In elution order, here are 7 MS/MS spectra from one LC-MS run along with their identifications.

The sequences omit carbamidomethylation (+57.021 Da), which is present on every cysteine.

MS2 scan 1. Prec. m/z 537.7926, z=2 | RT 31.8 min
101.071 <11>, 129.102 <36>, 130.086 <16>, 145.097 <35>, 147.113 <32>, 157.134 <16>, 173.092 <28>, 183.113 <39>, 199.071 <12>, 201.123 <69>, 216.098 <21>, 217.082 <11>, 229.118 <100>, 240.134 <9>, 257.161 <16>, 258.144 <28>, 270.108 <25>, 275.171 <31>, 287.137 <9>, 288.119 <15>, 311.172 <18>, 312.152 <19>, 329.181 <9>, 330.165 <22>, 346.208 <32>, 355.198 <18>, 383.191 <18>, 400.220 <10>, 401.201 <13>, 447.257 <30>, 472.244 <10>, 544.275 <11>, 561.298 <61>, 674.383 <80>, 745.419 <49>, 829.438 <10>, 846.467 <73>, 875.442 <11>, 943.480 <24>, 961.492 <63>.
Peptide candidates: {"IDTALNTAQK": "99%"}
Peak annotations:
101.071 <11> [imm Q], 129.102 <36> [y1-H2O], 130.086 <16> [y1-NH3], 145.097 <35> [internal TA-CO], 147.113 <32> [y1], 157.134 <16> [?], 173.092 <28> [internal TA], 183.113 <39> [?], 199.071 <12> [internal DT-H2O], 201.123 <69> [a2], 216.098 <21> [internal NT], 217.082 <11> [internal DT], 229.118 <100> [b2], 240.134 <9> [?], 257.161 <16> [y2-H2O], 258.144 <28> [y2-NH3], 270.108 <25> [internal DTA-H2O], 275.171 <31> [y2], 287.137 <9> [internal NTA], 288.119 <15> [internal DTA], 311.172 <18> [?], 312.152 <19> [b3-H2O], 329.181 <9> [y3-NH3], 330.165 <22> [b3], 346.208 <32> [y3], 355.198 <18> [?], 383.191 <18> [b4-H2O], 400.220 <10> [internal TALN], 401.201 <13> [b4], 447.257 <30> [y4], 472.244 <10> [y9-H2O^2], 544.275 <11> [y5-NH3], 561.298 <61> [y5], 674.383 <80> [y6], 745.419 <49> [y7], 829.438 <10> [y8-NH3], 846.467 <73> [y8], 875.442 <11> [?], 943.480 <24> [y9-H2O], 961.492 <63> [y9].

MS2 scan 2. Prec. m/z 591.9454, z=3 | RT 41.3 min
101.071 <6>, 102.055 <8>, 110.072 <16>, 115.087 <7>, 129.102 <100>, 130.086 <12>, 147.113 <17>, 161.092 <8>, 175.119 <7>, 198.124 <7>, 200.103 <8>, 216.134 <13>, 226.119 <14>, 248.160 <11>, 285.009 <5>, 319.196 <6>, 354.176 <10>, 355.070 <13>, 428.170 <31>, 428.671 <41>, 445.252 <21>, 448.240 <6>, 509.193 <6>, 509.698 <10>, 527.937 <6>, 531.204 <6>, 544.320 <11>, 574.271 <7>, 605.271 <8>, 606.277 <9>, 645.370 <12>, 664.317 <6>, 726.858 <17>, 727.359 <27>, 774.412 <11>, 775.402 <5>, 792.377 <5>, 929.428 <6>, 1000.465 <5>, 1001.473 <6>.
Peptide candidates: {"VM[+15.9949]HM[+15.9949]PAATEETVAQAR": "90%"}
Peak annotations:
101.071 <6> [imm Q], 102.055 <8> [imm E], 110.072 <16> [imm H], 115.087 <7> [?], 129.102 <100> [?], 130.086 <12> [?], 147.113 <17> [?], 161.092 <8> [?], 175.119 <7> [y1], 198.124 <7> [?], 200.103 <8> [?], 216.134 <13> [?], 226.119 <14> [?], 248.160 <11> [?], 285.009 <5> [?], 319.196 <6> [?], 354.176 <10> [?], 355.070 <13> [?], 428.170 <31> [?], 428.671 <41> [?], 445.252 <21> [y4], 448.240 <6> [?], 509.193 <6> [?], 509.698 <10> [?], 527.937 <6> [?], 531.204 <6> [b4], 544.320 <11> [y5], 574.271 <7> [?], 605.271 <8> [?], 606.277 <9> [?], 645.370 <12> [y6], 664.317 <6> [?], 726.858 <17> [?], 727.359 <27> [?], 774.412 <11> [y7], 775.402 <5> [?], 792.377 <5> [?], 929.428 <6> [?], 1000.465 <5> [?], 1001.473 <6> [?].

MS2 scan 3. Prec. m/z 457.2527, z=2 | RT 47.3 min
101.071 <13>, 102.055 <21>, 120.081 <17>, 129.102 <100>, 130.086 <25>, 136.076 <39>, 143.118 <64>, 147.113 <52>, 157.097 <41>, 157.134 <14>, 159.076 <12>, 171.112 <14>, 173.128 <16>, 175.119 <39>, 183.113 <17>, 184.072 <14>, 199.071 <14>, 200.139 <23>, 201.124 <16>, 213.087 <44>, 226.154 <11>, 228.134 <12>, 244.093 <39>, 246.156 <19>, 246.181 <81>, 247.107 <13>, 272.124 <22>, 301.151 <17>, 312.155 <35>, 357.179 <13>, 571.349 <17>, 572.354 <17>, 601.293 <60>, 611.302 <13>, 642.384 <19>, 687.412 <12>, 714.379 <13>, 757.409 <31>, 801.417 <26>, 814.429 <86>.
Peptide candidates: {"VGDALPDVK": "99%"}
Peak annotations:
101.071 <13> [?], 102.055 <21> [?], 120.081 <17> [?], 129.102 <100> [a2], 130.086 <25> [y1-NH3], 136.076 <39> [?], 143.118 <64> [?], 147.113 <52> [y1], 157.097 <41> [b2], 157.134 <14> [?], 159.076 <12> [?], 171.112 <14> [?], 173.128 <16> [?], 175.119 <39> [?], 183.113 <17> [?], 184.072 <14> [?], 199.071 <14> [?], 200.139 <23> [?], 201.124 <16> [?], 213.087 <44> [internal PD], 226.154 <11> [?], 228.134 <12> [?], 244.093 <39> [internal GDA], 246.156 <19> [?], 246.181 <81> [y2], 247.107 <13> [?], 272.124 <22> [b3], 301.151 <17> [?], 312.155 <35> [internal PDV], 357.179 <13> [internal GDAL], 571.349 <17> [y5], 572.354 <17> [?], 601.293 <60> [?], 611.302 <13> [?], 642.384 <19> [y6], 687.412 <12> [?], 714.379 <13> [?], 757.409 <31> [y7], 801.417 <26> [?], 814.429 <86> [y8].

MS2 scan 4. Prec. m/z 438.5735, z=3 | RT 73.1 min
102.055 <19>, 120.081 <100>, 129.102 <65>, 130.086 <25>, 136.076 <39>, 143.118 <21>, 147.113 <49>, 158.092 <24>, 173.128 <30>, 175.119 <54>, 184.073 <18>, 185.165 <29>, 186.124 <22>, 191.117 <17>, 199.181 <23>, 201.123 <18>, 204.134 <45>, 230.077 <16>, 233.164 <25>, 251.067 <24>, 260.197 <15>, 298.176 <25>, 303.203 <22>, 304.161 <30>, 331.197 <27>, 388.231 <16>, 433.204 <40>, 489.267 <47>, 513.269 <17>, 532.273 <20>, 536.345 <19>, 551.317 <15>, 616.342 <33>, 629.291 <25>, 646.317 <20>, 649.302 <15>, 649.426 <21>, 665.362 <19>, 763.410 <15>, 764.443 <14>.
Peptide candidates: {"SPLLASVNVEER": "99%"}
Peak annotations:
102.055 <19> [imm E], 120.081 <100> [?], 129.102 <65> [?], 130.086 <25> [?], 136.076 <39> [?], 143.118 <21> [?], 147.113 <49> [?], 158.092 <24> [y1-NH3], 173.128 <30> [?], 175.119 <54> [y1], 184.073 <18> [?], 185.165 <29> [?], 186.124 <22> [?], 191.117 <17> [?], 199.181 <23> [?], 201.123 <18> [?], 204.134 <45> [?], 230.077 <16> [?], 233.164 <25> [?], 251.067 <24> [?], 260.197 <15> [?], 298.176 <25> [b3], 303.203 <22> [?], 304.161 <30> [y2], 331.197 <27> [?], 388.231 <16> [?], 433.204 <40> [y3], 489.267 <47> [?], 513.269 <17> [?], 532.273 <20> [y4], 536.345 <19> [?], 551.317 <15> [b6-H2O], 616.342 <33> [?], 629.291 <25> [y5-NH3], 646.317 <20> [y5], 649.302 <15> [?], 649.426 <21> [?], 665.362 <19> [?], 763.410 <15> [?], 764.443 <14> [?].

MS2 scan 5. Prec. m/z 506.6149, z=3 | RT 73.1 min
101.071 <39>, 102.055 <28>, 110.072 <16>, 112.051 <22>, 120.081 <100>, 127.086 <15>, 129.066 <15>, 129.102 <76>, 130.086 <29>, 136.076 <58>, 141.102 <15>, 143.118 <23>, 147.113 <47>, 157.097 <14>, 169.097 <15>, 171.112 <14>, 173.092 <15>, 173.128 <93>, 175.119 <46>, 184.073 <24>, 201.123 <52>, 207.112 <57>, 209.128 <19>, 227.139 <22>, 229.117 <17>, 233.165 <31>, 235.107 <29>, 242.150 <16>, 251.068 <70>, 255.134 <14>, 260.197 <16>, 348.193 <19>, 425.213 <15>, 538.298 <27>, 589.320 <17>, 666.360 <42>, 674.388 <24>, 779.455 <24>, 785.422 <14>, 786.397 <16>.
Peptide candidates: {"SIFISPAQSAQIQK": "90%"}
Peak annotations:
101.071 <39> [imm Q], 102.055 <28> [?], 110.072 <16> [?], 112.051 <22> [?], 120.081 <100> [imm F], 127.086 <15> [?], 129.066 <15> [?], 129.102 <76> [y1-H2O], 130.086 <29> [y1-NH3], 136.076 <58> [?], 141.102 <15> [?], 143.118 <23> [?], 147.113 <47> [y1], 157.097 <14> [?], 169.097 <15> [?], 171.112 <14> [?], 173.092 <15> [?], 173.128 <93> [a2], 175.119 <46> [?], 184.073 <24> [?], 201.123 <52> [b2], 207.112 <57> [?], 209.128 <19> [?], 227.139 <22> [?], 229.117 <17> [?], 233.165 <31> [?], 235.107 <29> [?], 242.150 <16> [?], 251.068 <70> [?], 255.134 <14> [?], 260.197 <16> [?], 348.193 <19> [b3], 425.213 <15> [?], 538.298 <27> [?], 589.320 <17> [?], 666.360 <42> [?], 674.388 <24> [y6], 779.455 <24> [?], 785.422 <14> [y7-NH3], 786.397 <16> [?].

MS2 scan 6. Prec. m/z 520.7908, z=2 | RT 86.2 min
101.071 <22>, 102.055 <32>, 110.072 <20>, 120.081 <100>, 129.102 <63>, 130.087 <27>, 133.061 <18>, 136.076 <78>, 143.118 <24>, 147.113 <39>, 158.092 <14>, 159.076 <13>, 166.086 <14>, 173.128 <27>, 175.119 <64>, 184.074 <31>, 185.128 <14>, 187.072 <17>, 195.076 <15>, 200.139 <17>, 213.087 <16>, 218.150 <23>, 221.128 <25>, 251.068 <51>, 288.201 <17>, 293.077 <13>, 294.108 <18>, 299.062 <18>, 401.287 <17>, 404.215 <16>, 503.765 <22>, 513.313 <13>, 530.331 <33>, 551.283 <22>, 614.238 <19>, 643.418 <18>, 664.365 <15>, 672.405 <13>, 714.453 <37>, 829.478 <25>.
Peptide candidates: {"NPDALELLR": "99%"}
Peak annotations:
101.071 <22> [?], 102.055 <32> [imm E], 110.072 <20> [?], 120.081 <100> [?], 129.102 <63> [?], 130.087 <27> [?], 133.061 <18> [?], 136.076 <78> [?], 143.118 <24> [?], 147.113 <39> [?], 158.092 <14> [y1-NH3], 159.076 <13> [?], 166.086 <14> [?], 173.128 <27> [?], 175.119 <64> [y1], 184.074 <31> [?], 185.128 <14> [?], 187.072 <17> [?], 195.076 <15> [b2-NH3], 200.139 <17> [?], 213.087 <16> [?], 218.150 <23> [?], 221.128 <25> [?], 251.068 <51> [?], 288.201 <17> [y2], 293.077 <13> [?], 294.108 <18> [?], 299.062 <18> [?], 401.287 <17> [y3], 404.215 <16> [?], 503.765 <22> [?], 513.313 <13> [?], 530.331 <33> [y4], 551.283 <22> [?], 614.238 <19> [?], 643.418 <18> [y5], 664.365 <15> [?], 672.405 <13> [?], 714.453 <37> [y6], 829.478 <25> [y7].

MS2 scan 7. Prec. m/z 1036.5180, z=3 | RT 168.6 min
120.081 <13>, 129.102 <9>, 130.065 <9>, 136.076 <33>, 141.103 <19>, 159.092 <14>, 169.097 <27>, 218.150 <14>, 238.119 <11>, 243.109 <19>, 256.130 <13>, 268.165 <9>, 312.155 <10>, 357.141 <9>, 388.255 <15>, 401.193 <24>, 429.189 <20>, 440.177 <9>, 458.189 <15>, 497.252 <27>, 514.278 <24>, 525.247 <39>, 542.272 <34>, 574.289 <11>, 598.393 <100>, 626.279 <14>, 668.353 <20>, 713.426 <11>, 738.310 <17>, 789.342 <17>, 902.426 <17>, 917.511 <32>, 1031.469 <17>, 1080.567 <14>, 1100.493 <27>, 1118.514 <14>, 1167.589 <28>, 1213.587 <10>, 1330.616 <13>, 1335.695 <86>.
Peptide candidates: {"AGNWLPGSDTPAYLESLPASYGFDPLGLAK": "90%"}
Peak annotations:
120.081 <13> [imm F], 129.102 <9> [y1-H2O], 130.065 <9> [?], 136.076 <33> [imm Y], 141.103 <19> [internal PA-CO], 159.092 <14> [imm W], 169.097 <27> [internal PA], 218.150 <14> [y2], 238.119 <11> [internal PAS-H2O], 243.109 <19> [b3], 256.130 <13> [internal PAS], 268.165 <9> [internal LPG], 312.155 <10> [?], 357.141 <9> [internal PGSD], 388.255 <15> [y4], 401.193 <24> [a4], 429.189 <20> [b4], 440.177 <9> [?], 458.189 <15> [internal PGSDT], 497.252 <27> [?], 514.278 <24> [a5], 525.247 <39> [b5-NH3], 542.272 <34> [b5], 574.289 <11> [internal PAYLE], 598.393 <100> [y6], 626.279 <14> [?], 668.353 <20> [y13^2], 713.426 <11> [y7], 738.310 <17> [?], 789.342 <17> [?], 902.426 <17> [?], 917.511 <32> [y9], 1031.469 <17> [?], 1080.567 <14> [y10], 1100.493 <27> [?], 1118.514 <14> [?], 1167.589 <28> [?], 1213.587 <10> [?], 1330.616 <13> [b13], 1335.695 <86> [y13].

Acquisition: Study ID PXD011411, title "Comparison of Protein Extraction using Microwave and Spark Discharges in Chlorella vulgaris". Sampled organism(s): Chlorella vulgaris. Experimental condition: material: whole cells; treatment: spark discharge; extract: pellet; time: directly processed. Peptides were generated by digestion with trypsin. Run on Q Exactive, fragmented with HCD.